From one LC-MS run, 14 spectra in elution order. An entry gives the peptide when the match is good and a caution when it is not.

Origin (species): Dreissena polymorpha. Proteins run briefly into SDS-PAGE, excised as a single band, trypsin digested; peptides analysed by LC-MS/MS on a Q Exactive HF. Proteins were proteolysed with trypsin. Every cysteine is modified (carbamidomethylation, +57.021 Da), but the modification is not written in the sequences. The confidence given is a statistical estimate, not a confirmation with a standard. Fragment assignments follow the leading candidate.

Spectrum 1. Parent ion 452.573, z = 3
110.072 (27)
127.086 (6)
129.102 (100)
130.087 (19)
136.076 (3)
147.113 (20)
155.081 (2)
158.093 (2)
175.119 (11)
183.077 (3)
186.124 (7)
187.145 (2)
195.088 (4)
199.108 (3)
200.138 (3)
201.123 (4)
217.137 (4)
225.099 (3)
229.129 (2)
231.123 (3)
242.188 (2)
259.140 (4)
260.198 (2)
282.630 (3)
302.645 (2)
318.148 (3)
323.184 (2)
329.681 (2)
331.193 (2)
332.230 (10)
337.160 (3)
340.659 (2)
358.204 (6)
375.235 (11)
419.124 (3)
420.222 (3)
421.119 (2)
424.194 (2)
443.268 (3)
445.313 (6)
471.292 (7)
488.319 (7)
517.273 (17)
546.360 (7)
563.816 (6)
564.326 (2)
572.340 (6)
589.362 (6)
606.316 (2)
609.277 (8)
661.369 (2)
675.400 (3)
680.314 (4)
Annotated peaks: y1 = 147.113 | y3 = 375.235 | y4 = 488.319 | y5 = 589.362 | b3 = 337.160 | b4 = 424.194 | b6 = 609.277 | b7 = 680.314 | b7^2 = 340.659 | y1-18 = 129.102 | y1-17 = 130.087 | y3-17 = 358.204 | y4-17 = 471.292 | y5-17 = 572.340 | b2-17 = 183.077 | immonium H = 110.072
Ranking:
1) AQHSANASTLGK(+43.01)K - good

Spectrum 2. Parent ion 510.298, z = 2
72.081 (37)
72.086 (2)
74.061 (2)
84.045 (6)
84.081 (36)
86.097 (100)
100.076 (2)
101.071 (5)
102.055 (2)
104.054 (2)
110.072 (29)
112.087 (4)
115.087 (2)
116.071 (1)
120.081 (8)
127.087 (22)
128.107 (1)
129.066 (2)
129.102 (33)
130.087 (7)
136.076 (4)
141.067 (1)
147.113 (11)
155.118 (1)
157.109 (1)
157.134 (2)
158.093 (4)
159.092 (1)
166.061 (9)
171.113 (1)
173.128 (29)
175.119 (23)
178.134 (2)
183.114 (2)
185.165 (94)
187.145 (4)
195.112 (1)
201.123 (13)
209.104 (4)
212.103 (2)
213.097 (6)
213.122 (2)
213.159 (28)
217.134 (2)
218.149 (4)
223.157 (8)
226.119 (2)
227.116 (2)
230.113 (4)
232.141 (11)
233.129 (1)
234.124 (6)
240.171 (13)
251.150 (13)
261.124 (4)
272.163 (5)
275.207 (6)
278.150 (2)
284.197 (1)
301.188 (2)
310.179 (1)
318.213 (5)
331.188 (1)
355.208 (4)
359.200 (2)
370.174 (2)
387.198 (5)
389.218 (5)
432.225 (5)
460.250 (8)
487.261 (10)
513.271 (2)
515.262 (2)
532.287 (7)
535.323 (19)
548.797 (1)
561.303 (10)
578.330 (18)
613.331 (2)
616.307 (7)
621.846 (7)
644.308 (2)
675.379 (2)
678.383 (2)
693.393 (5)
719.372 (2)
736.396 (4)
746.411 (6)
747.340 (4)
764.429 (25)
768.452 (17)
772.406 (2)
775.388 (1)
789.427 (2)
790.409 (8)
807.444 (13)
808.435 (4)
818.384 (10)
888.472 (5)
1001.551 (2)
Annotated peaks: y1 = 147.113 | y2 = 318.213 | y4 = 578.330 | y6 = 736.396 | b2 = 213.159 | b3 = 284.197 | y1-18 = 129.102 | y1-17 = 130.087 | y2-17 = 301.188 | y4-17 = 561.303 | y5-18^2 = 331.188 | y6-17 = 719.372 | y7-18 = 789.427 | y7-17 = 790.409 | a2 = 185.165 | internal AGT-18 = 212.103 | internal AGT = 230.113 | internal PYK(+43.01) = 432.225 | immonium V = 72.081 | immonium T = 74.061 | immonium K-17 = 84.081 | immonium L/I = 86.097 | immonium Y = 136.076
Ranking:
1) VIAGTPYK(+43.01)K - fair

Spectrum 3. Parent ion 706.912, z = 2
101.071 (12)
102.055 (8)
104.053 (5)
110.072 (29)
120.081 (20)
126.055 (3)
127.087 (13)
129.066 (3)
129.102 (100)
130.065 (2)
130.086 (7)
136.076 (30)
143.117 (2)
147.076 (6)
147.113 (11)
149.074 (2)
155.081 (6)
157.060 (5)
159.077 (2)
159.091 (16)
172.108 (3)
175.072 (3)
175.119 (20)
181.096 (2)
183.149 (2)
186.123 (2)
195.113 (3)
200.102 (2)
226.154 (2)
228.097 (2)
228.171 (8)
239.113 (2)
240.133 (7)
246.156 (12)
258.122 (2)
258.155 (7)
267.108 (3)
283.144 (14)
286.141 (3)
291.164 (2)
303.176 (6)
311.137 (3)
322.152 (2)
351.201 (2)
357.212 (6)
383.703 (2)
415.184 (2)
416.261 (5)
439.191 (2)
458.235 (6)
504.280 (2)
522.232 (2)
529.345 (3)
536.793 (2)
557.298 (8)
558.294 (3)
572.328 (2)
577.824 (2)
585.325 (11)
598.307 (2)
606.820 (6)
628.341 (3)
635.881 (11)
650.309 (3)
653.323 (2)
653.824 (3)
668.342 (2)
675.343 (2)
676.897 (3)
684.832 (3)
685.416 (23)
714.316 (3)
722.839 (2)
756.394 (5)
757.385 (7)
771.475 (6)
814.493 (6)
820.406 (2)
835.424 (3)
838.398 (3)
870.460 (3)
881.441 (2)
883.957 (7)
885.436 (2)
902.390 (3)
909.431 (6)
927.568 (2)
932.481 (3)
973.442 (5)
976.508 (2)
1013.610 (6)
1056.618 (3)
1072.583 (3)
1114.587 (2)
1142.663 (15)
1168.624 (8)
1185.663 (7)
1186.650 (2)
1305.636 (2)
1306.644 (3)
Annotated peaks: y1 = 175.119 | y2 = 303.176 | y3 = 416.261 | y4 = 529.345 | y6 = 814.493 | y7 = 927.568 | y8 = 1056.618 | y9 = 1185.663 | b2 = 228.171 | b3 = 357.212 | y9-17 = 1168.624 | b5-18^2 = 291.164 | immonium Q = 101.071 | immonium E = 102.055
Ranking:
1) VKEEINK(+43.01)IIQR - speculative

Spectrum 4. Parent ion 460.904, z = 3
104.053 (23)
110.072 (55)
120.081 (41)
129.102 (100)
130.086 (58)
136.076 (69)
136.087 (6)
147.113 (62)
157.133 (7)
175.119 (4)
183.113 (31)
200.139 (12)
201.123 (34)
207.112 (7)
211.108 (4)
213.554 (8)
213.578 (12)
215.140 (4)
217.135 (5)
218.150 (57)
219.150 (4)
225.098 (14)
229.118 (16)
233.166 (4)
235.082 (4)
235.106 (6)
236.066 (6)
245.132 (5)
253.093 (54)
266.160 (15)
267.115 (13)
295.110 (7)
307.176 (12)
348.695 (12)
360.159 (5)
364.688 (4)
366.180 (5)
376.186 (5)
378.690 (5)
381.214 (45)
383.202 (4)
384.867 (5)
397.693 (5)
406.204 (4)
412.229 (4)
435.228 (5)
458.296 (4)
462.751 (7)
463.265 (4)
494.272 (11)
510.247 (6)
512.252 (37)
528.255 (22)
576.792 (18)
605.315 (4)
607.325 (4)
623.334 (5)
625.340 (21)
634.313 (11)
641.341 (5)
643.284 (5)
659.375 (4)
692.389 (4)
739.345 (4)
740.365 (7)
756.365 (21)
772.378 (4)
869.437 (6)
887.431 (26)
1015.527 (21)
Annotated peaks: y1 = 147.113 | y2 = 218.150 | y3 = 381.214 | y4 = 512.252 | y5 = 625.340 | y6 = 740.365 | y7 = 887.431 | y8 = 1015.527 | y9^2 = 576.792 | y9^3 = 384.867 | y10^2 = 634.313 | b2 = 229.118 | b3 = 366.180 | b4 = 494.272 | b5 = 641.341 | b6 = 756.365 | b6^2 = 378.690 | b7 = 869.437 | b7^2 = 435.228 | y1-18 = 129.102 | y1-17 = 130.086 | y2-18 = 200.139 | b2-18 = 211.108 | b5-18 = 623.334 | b6-17 = 739.345 | a2 = 201.123 | internal YA-28 = 207.112 | internal DH-28 = 225.098 | internal YA = 235.106 | internal LM = 245.132 | internal DH = 253.093 | internal HK = 266.160 | internal MY-28 = 267.115 | internal MY = 295.110 | internal DLM = 360.159 | internal FDL = 376.186 | internal DHKF = 528.255 | immonium M = 104.053 | immonium H = 110.072 | immonium F = 120.081 | immonium Y = 136.076
Ranking:
1) LDHKFDLMYAK - good

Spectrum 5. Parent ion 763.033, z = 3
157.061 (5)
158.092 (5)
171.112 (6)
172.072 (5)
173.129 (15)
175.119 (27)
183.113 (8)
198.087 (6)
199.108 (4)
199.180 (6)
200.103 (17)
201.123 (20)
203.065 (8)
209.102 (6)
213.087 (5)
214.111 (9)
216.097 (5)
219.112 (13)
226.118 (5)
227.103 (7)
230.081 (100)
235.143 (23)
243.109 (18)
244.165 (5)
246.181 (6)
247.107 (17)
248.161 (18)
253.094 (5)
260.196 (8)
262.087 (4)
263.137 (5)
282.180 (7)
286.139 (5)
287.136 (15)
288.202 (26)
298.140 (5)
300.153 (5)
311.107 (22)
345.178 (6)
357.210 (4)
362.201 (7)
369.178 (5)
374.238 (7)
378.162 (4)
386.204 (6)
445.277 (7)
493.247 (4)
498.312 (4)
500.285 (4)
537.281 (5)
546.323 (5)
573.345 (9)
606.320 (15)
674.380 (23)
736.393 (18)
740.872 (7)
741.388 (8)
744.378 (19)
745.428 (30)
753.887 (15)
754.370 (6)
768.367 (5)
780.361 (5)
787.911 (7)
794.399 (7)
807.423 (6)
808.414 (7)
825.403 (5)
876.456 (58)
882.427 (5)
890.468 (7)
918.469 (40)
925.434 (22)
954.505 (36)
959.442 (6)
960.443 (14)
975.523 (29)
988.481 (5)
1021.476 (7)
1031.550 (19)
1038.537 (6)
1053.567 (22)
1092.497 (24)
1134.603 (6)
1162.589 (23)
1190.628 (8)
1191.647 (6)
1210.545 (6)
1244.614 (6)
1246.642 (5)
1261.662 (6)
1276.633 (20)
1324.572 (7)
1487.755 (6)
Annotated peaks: y2 = 246.181 | y3 = 374.238 | y4 = 445.277 | y6 = 573.345 | y7 = 736.393 | y8 = 807.423 | y9 = 954.505 | y10 = 1053.567 | y11 = 1190.628 | y12 = 1261.662 | y14 = 1487.755 | y14^2 = 744.378 | y15^2 = 787.911 | b2 = 311.107 | y3-17 = 357.210 | b2-64 = 247.107
Ranking:
1) YM(+15.99)NGAASSPEAHVFAYGAAQVK selected as M+2 - fair
2) YM(+15.99)N(+0.98)GAASSPEAHVFAYGAAQVK selected as M+1 - speculative
Either deamidation, or the instrument picked a heavier isotope.

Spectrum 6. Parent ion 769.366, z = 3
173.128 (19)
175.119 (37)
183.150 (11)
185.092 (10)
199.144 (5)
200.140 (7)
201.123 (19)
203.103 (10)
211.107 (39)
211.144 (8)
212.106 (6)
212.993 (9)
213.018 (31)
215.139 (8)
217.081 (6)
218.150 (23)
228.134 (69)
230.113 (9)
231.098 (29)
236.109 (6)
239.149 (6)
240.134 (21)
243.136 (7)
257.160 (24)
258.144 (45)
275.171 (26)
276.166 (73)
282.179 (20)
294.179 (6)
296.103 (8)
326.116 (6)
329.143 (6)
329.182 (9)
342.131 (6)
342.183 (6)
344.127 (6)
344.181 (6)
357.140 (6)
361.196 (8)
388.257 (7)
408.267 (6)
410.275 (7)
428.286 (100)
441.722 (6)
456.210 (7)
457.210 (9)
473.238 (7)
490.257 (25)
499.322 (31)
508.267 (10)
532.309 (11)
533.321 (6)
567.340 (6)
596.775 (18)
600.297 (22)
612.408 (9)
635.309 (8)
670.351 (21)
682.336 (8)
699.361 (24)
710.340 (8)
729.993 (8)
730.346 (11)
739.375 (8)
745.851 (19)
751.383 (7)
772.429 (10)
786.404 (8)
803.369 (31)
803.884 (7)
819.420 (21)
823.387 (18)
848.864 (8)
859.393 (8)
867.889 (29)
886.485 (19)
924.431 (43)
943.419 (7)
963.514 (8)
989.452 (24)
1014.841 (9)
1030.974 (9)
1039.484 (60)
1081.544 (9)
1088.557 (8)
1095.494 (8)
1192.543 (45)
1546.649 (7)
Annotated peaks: y2 = 275.171 | y3 = 388.257 | y5 = 532.309 | y8 = 819.420 | y13^2 = 710.340 | y14^2 = 745.851 | y15^2 = 803.369 | y16^2 = 867.889 | y17^2 = 924.431 | y19^2 = 1039.484 | b2 = 228.134 | b3 = 329.182 | y2-18 = 257.160 | y2-17 = 258.144 | y19-17^2 = 1030.974 | b2-17 = 211.107 | b6-18 = 682.336 | a2 = 200.140 | internal TEL = 344.181
Ranking:
1) VQTELEDAEERADSAEGSLQK selected as M+1 - firm

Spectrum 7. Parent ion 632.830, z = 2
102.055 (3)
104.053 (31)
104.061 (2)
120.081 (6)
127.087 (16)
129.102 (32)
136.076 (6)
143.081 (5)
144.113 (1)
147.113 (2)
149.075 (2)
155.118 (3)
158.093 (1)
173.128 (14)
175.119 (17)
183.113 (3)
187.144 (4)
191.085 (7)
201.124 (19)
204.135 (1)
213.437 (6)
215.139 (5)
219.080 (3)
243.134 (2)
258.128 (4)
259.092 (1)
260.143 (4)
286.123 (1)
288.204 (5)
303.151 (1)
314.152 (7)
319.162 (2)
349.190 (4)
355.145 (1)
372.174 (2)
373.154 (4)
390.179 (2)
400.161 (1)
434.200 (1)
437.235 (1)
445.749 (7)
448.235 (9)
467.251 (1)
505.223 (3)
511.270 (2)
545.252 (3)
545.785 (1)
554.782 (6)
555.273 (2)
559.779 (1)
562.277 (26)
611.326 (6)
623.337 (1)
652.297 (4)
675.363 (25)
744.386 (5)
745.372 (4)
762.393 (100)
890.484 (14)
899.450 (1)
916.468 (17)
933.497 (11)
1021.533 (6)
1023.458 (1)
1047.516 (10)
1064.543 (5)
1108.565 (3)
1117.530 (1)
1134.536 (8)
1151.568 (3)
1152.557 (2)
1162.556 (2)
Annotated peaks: y1 = 175.119 | y2 = 288.204 | y3 = 448.235 | y4 = 562.277 | y5 = 675.363 | y6 = 762.393 | y7 = 933.497 | y7^2 = 467.251 | y8 = 1064.543 | y9 = 1151.568 | b2 = 201.124 | y1-17 = 158.093 | y4-17 = 545.252 | y6-18 = 744.386 | y6-17 = 745.372 | y7-17 = 916.468 | y8-17 = 1047.516 | y9-17 = 1134.536 | b2-18 = 183.113 | b3-18 = 314.152 | a2 = 173.128 | internal SM-28 = 191.085 | internal SM = 219.080 | internal MK(+43.01) = 303.151 | internal SMK(+43.01) = 390.179 | immonium M = 104.053
Ranking:
1) LSMK(+43.01)SINCIR - good

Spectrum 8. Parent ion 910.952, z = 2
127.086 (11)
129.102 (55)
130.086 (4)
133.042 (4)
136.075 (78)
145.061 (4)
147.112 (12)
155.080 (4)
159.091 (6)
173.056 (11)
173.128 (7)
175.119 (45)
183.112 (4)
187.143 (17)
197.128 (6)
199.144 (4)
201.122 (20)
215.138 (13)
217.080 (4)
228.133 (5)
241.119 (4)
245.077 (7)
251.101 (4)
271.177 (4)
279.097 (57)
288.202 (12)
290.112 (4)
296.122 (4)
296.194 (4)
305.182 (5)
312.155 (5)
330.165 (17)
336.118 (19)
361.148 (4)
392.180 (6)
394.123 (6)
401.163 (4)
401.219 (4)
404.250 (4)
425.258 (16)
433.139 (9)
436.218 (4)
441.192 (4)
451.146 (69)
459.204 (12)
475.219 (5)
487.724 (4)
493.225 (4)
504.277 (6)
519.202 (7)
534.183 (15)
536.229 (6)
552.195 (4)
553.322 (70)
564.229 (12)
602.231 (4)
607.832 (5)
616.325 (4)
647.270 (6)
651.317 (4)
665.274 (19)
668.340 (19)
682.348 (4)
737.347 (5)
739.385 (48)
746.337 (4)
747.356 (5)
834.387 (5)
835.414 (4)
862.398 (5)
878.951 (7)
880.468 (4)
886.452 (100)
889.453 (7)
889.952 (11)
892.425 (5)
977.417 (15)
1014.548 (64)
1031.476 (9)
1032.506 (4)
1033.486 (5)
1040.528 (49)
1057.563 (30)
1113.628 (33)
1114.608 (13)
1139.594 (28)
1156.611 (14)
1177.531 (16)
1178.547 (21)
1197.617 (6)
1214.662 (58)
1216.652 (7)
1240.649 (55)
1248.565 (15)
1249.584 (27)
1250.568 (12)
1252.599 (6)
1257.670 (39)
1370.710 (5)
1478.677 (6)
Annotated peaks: y1 = 175.119 | y2 = 288.202 | y3 = 425.258 | y4 = 553.322 | y5 = 668.340 | y6 = 739.385 | y7 = 886.452 | y8 = 1057.563 | y9 = 1156.611 | y10 = 1257.670 | b2 = 173.056 | b3 = 336.118 | b4 = 451.146 | b5 = 564.229 | b6 = 665.274 | y2-17 = 271.177 | y5-17 = 651.317 | y8-17 = 1040.528 | y9-17 = 1139.594 | y10-17 = 1240.649 | b4-18 = 433.139 | b6-18 = 647.270 | b7-18 = 746.337 | b11-18 = 1250.568 | a2 = 145.061 | internal TV-28 = 173.128 | internal TV-18 = 183.112 | internal IT-28 = 187.143 | internal IT-18 = 197.128 | internal TV = 201.122 | internal IT = 215.138 | internal DY-28 = 251.101 | internal DY = 279.097 | internal DIT-18 = 312.155 | internal DIT = 330.165 | internal YDI = 392.180 | internal DYD = 394.123 | internal YDIT = 493.225 | immonium Y = 136.075
Ranking:
1) GDYDITVK(+43.01)FADQHIR - good

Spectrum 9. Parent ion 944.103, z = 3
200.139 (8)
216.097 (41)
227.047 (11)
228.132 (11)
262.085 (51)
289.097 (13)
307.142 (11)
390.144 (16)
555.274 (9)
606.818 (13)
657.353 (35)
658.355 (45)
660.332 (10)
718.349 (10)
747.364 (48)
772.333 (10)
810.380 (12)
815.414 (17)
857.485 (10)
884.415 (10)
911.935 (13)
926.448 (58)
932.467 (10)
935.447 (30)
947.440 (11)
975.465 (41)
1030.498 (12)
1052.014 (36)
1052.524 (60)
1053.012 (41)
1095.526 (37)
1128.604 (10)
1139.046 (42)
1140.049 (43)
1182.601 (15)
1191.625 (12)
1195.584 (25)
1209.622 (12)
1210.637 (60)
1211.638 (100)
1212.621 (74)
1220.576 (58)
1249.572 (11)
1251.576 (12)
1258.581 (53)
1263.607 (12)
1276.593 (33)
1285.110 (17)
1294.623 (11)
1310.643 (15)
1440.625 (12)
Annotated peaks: y8 = 975.465 | y11 = 1258.581 | y18^2 = 1052.014 | y19^2 = 1095.526 | y20^2 = 1139.046 | y21^2 = 1220.576 | b2 = 262.085 | b3 = 390.144 | y18^2 iso1 = 1052.524
Ranking:
1) TCQYSSPSYLIRDPADIDAICNNR selected as M+1 - good

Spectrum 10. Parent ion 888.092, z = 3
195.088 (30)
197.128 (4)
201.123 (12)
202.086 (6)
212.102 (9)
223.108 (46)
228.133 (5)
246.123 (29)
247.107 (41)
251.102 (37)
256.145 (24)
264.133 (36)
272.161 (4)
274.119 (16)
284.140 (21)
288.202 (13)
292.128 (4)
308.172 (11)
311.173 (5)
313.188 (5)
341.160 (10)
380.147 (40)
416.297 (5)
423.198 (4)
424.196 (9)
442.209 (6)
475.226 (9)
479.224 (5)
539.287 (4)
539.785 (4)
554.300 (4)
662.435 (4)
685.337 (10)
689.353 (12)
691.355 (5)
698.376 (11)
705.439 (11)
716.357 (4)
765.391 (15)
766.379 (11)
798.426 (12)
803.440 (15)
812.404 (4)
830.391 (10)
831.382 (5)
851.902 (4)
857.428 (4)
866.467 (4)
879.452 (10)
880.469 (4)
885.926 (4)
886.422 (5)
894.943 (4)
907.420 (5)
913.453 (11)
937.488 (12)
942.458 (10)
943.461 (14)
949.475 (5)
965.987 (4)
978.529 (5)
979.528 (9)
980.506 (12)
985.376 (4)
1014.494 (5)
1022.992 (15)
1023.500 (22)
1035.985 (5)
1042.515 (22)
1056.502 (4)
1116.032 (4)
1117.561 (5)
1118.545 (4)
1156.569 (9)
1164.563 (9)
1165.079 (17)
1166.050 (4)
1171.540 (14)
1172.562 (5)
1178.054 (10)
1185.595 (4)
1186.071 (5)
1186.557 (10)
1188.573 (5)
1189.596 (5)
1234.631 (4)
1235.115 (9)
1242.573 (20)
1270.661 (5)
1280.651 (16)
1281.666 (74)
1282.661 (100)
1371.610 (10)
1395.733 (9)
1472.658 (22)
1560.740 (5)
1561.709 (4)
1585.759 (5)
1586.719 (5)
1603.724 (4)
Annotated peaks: none
Ranking: not identified

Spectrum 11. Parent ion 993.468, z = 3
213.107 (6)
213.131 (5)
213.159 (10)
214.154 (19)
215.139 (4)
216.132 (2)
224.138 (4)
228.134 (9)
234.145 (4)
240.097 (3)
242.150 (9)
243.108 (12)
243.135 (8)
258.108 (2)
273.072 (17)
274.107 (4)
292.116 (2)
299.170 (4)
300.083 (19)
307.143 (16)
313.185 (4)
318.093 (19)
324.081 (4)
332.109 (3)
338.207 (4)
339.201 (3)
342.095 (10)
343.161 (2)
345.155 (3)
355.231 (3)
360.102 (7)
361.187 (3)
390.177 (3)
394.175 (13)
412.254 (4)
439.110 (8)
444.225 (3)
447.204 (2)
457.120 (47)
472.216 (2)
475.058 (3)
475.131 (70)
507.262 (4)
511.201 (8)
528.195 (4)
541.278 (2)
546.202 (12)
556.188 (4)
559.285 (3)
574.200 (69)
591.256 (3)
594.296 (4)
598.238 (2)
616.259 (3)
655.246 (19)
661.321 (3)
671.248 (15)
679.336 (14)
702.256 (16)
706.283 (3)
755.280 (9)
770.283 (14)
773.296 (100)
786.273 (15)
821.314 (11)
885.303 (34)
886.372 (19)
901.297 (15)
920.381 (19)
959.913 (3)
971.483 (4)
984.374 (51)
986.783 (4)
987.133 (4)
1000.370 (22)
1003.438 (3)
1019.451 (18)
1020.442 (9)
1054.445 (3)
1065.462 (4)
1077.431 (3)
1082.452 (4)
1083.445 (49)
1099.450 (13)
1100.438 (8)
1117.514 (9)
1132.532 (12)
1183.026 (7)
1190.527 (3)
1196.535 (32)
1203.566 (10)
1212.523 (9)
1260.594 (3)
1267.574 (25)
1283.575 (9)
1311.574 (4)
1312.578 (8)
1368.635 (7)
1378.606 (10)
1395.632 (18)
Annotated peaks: y2 = 307.143 | y3 = 394.175 | y4 = 507.262 | y5 = 594.296 | y8 = 1077.431 | y15^2 = 959.913 | y16^2 = 1003.438 | y18^2 = 1117.514 | y19^2 = 1183.026 | y21^2 = 1311.574 | b2 = 242.150 | b3 = 355.231 | b8 = 971.483 | b2-18 = 224.138 | b3-17 = 338.207 | b21-17^2 = 1283.575 | a2 = 214.154 | precursor-18^3 = 986.783 | precursor-17^3 = 987.133
Ranking:
1) QLIEQMN(+0.98)LSSIQDREICCYSISCK selected as M+2 - fair

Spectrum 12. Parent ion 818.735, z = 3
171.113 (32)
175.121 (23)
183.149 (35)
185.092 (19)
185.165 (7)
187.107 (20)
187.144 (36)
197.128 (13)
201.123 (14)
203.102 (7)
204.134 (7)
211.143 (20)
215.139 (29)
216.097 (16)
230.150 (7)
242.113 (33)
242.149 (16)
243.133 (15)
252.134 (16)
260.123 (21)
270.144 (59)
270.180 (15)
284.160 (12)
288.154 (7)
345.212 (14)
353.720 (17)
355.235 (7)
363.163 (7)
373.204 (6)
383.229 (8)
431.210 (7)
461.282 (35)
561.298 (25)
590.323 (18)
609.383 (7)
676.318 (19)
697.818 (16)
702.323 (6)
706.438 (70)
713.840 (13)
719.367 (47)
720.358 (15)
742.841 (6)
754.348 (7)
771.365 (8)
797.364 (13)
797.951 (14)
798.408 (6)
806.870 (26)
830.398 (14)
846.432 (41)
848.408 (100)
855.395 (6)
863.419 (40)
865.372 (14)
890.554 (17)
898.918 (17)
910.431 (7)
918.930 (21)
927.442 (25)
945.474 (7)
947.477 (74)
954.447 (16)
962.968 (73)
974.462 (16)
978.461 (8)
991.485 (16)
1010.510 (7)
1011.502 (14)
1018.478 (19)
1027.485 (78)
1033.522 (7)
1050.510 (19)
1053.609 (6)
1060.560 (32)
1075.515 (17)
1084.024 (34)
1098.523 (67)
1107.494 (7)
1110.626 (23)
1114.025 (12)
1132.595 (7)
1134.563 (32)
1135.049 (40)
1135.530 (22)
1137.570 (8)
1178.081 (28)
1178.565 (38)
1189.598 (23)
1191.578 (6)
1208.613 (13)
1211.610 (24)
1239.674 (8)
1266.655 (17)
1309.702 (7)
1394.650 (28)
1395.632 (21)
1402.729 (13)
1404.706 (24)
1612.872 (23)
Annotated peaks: y2 = 204.134 | y4 = 461.282 | y5 = 590.323 | y6 = 719.367 | y7 = 848.408 | y8 = 947.477 | y9 = 1060.560 | y10 = 1189.598 | y12 = 1404.706 | y13^2 = 771.365 | y14^2 = 806.870 | y15^2 = 863.419 | y16^2 = 927.442 | y17^2 = 962.968 | y18^2 = 1027.485 | y19^2 = 1084.024 | y20^2 = 1134.563 | y21^2 = 1178.081 | b2 = 187.107 | b3 = 288.154 | b10 = 1050.510 | b13 = 1394.650 | y7-18 = 830.398 | y16-17^2 = 918.930 | y17-17^2 = 954.447 | y18-18^2 = 1018.478 | y19-17^2 = 1075.515 | b3-18 = 270.144 | b4-18 = 383.229 | internal TL-28 = 187.144 | internal TL-18 = 197.128 | internal TL = 215.139 | internal SQ = 216.097 | internal QL = 242.149 | internal LE = 243.133 | internal STLE = 431.210
Ranking:
1) VSTLEAQLADSQELVEEETRGK plus a sodium ion in place of a proton (+21.982 Da), site not determined - good

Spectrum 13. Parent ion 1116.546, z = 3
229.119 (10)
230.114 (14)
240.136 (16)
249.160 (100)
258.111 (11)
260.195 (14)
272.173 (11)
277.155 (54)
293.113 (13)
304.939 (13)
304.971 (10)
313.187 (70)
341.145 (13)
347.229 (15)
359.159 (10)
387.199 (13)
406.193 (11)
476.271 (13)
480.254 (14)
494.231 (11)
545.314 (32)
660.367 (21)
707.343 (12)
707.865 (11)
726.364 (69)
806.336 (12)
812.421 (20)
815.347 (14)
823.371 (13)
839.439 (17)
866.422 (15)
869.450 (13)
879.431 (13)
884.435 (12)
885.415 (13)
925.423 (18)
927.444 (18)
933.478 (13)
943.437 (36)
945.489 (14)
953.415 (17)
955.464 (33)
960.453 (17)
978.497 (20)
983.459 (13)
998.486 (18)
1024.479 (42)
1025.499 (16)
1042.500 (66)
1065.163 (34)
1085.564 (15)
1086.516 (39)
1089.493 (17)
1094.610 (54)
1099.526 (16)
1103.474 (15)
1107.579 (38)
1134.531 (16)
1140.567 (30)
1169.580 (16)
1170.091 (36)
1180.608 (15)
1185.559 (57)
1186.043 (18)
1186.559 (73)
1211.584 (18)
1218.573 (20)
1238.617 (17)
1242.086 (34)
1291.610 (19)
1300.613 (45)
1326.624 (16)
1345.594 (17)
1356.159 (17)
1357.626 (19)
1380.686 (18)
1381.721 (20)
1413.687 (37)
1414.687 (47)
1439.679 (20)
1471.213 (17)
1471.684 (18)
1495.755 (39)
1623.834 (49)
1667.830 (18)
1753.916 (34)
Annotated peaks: y2 = 260.195 | y3 = 347.229 | y4 = 476.271 | y6 = 726.364 | y7 = 839.439 | y12 = 1495.755 | y19^2 = 1185.559 | y20^2 = 1242.086 | y21^2 = 1291.610 | y22^2 = 1356.159 | b2 = 277.155 | b3 = 406.193 | b22-17^2 = 1345.594 | a2 = 249.160 | internal WIS = 387.199
Ranking:
1) LYETQEVLCMSQRPDDQLNWISYESIK selected as M+2 - good

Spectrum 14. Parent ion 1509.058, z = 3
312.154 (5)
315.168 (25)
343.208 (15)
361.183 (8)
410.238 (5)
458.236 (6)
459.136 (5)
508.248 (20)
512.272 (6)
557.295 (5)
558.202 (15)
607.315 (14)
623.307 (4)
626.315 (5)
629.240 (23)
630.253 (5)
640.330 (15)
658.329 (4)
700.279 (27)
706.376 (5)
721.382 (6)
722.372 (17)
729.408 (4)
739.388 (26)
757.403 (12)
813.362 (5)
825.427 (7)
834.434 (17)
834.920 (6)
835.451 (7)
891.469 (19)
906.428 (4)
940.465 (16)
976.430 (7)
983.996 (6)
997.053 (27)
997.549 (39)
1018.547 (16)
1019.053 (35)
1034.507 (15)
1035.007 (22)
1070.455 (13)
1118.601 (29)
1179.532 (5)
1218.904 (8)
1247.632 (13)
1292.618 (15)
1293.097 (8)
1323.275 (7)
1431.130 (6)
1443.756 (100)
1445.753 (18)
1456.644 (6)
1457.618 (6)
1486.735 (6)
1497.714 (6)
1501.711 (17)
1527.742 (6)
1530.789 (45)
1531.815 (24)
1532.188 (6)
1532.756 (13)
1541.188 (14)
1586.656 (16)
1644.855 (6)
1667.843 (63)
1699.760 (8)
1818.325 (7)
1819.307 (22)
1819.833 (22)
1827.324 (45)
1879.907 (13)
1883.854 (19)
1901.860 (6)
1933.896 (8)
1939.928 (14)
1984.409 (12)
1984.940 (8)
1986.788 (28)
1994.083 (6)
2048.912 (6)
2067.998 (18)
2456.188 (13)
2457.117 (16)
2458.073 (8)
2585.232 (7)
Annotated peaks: y3 = 361.183 | y4 = 508.248 | y5 = 607.315 | y6 = 706.376 | y7 = 834.434 | y8 = 891.469 | y10 = 1118.601 | y11 = 1247.632 | y13 = 1443.756 | y13^2 = 722.372 | y14 = 1530.789 | y15 = 1667.843 | y17 = 1879.907 | y17^2 = 940.465 | y18^2 = 983.996 | y19 = 2067.998 | y19^2 = 1034.507 | y23^2 = 1292.618 | y26^2 = 1501.711 | y31^2 = 1827.324 | y32^2 = 1883.854 | b3 = 315.168 | b5 = 557.295 | b6 = 658.329 | b7 = 757.403 | b16 = 1939.928 | b20 = 2456.188 | y15-18^2 = 825.427 | y31-18^2 = 1818.325 | b4-18 = 410.238 | b6-18 = 640.330 | b7-18 = 739.388 | b26-17^2 = 1532.188 | a7 = 729.408 | y19^2 iso1 = 1035.007
Ranking:
1) LNSLETVIPFEYDRFDLCQDTSPDHSPVENLGQVVFGER selected as M+2 - good